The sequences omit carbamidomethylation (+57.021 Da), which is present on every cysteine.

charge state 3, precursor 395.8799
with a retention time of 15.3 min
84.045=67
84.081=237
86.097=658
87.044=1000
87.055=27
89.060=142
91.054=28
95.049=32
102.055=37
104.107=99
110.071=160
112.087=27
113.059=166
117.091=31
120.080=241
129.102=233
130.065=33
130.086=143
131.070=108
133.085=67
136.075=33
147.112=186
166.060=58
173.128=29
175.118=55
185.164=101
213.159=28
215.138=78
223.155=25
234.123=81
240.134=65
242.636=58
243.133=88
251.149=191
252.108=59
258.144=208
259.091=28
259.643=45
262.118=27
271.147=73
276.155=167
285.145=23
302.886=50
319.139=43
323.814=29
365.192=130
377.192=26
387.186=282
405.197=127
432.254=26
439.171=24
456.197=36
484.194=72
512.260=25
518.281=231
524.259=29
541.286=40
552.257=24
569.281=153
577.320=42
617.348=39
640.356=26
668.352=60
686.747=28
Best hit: IHNFGVIQ[+0.9840]EK
Estimated probability: 0.99
PTMs: deamidation on Q8; Molecular formula: C54H84N14O16; Monoisotopic mass: 1184.6190 Da; Error: -0.9 ppm; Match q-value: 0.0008; Source protein: Very long-chain specific acyl-CoA dehydrogenase, mitochondrial (Acadvl, P50544); Position in protein: 374-383; Organism: Mus musculus; Order not fixed by the main ion series: I1-H2
Matched peaks:
y1 +K: 147.112
y2 +E: 276.155
y3 +Q[+0.9840]: 405.197
y4 +I: 518.281
y4++: 259.643
y5 +V: 617.348
b2 +IH: 251.149
b3 +N: 365.192
b4 +F: 512.260
b5 +G: 569.281
b5++: 285.145
b6 +V: 668.352
y1-H2O: 129.102
y1-NH3: 130.086
y2-H2O: 258.144
y3-H2O: 387.186
b5-NH3: 552.257
a2: 223.155
a5: 541.286
a6: 640.356
int. VI-CO: 185.164
int. VI: 213.159
int. IQ[+0.9840]-CO: 215.138
int. NF-CO: 234.123
int. IQ[+0.9840]: 243.133
int. HN: 252.108
int. Q[+0.9840]E: 259.091
int. NF: 262.118
int. NFG: 319.139
int. HNFG: 456.197
Imm-E-H2O: 84.045
Imm-K-NH3: 84.081
Imm-L/I: 86.097
Imm-N: 87.055
Imm-E: 102.055
Imm-H: 110.071
Imm-F: 120.080

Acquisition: Organism of origin: Mus musculus. Conditions of this sample: treatment: anti-DBT antibody pull-down. Proteolytic enzyme: trypsin. MS/MS on Q Exactive, fragmentation by HCD.